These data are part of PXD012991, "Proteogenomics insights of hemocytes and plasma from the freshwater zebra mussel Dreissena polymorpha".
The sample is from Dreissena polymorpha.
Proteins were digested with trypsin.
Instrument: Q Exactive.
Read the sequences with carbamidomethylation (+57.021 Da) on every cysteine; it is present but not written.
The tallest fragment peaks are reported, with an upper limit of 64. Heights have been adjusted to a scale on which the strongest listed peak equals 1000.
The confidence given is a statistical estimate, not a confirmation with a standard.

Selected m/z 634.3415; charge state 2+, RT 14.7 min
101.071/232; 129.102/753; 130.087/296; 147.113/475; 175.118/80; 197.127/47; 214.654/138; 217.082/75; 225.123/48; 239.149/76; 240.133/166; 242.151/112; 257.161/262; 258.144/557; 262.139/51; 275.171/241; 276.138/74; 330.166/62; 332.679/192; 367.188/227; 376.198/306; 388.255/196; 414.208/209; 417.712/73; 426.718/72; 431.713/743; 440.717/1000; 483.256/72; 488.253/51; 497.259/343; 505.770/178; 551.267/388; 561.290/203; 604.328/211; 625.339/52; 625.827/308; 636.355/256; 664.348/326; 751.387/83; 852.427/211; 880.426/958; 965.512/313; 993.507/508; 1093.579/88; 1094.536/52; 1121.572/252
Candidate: RQEHISELQK (99%)
Modified residues: none
Molecular formula: C53H90N18O18
Monoisotopic mass: 1266.6680 Da
Intensity explained: 91%
Protein: Septin (DPMN_159526, A0A9D4IMX2)
Position in protein: 346-355
Peaks accounted for: 101.07 (imm. Q) | 129.10 (y1-H2O) | 130.09 (y1-NH3) | 147.11 (y1) | 217.08 (int SE) | 242.15 (int LQ) | 257.16 (y2-H2O) | 258.14 (y2-NH3) | 275.17 (y2) | 330.17 (int ISE) | 332.68 (b5^2) | 367.19 (b6-H2O^2) | 376.20 (b6^2) | 388.26 (y3) | 414.21 (b3) | 431.71 (b7-H2O^2) | 440.72 (b7^2) | 483.26 (y8-H2O^2) | 488.25 (b8-H2O^2) | 497.26 (b8^2) | 551.27 (b4) | 561.29 (b9^2) | 604.33 (y5) | 625.34 (precursor-H2O^2) | 625.83 (precursor-NH3^2) | 636.36 (a5) | 664.35 (b5) | 751.39 (b6) | 852.43 (a7) | 880.43 (b7) | 965.51 (y8-H2O) | 993.51 (b8) | 1093.58 (y9-H2O) | 1094.54 (y9-NH3) | 1121.57 (b9)